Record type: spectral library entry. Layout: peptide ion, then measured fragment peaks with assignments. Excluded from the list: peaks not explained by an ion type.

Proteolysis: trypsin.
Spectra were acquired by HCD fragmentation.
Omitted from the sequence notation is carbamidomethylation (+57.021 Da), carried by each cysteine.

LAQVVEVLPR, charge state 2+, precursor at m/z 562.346
157.133=17.27 "a2"
175.119=7.73 "y1"
185.128=20.00 "b2"
200.103=8.90 "int(AQ)"
200.139=8.71 "int(QV-CO)"
201.123=11.66 "int(VE-CO)"
228.134=8.58 "int(QV)"
229.118=7.86 "int(VE)"
272.172=17.47 "y2"
299.171=8.03 "int(AQV)"
313.187=39.77 "b3"
385.256=14.16 "y3"
412.256=13.17 "b4"
461.280=31.03 "y8-H2O 2+"
484.324=26.22 "y4"
613.367=54.93 "y5"
712.435=100.00 "y6"
811.503=67.72 "y7"
922.535=10.05 "y8-NH3"
939.562=23.06 "y8"
1010.599=9.80 "y9"
Estimated probability: 0.99

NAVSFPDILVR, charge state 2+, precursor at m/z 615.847
120.081=7.22 "imm F"
158.092=23.63 "a2"
169.097=2.52 "int(VS-H2O)"
175.119=6.23 "y1"
186.087=31.79 "b2"
187.108=3.40 "int(VS)"
257.160=3.11 "a3"
267.145=4.11 "b3-H2O"
268.129=7.37 "b3-NH3"
285.155=26.86 "b3"
354.177=5.51 "b4-H2O"
356.721=5.27 "y6 2+"
372.187=3.20 "b4"
430.255=2.29 "y7 2+"
500.355=16.15 "y4"
712.434=50.39 "y6"
859.503=21.88 "y7"
946.534=100.00 "y8"
1045.602=36.01 "y9"
Estimated probability: 0.99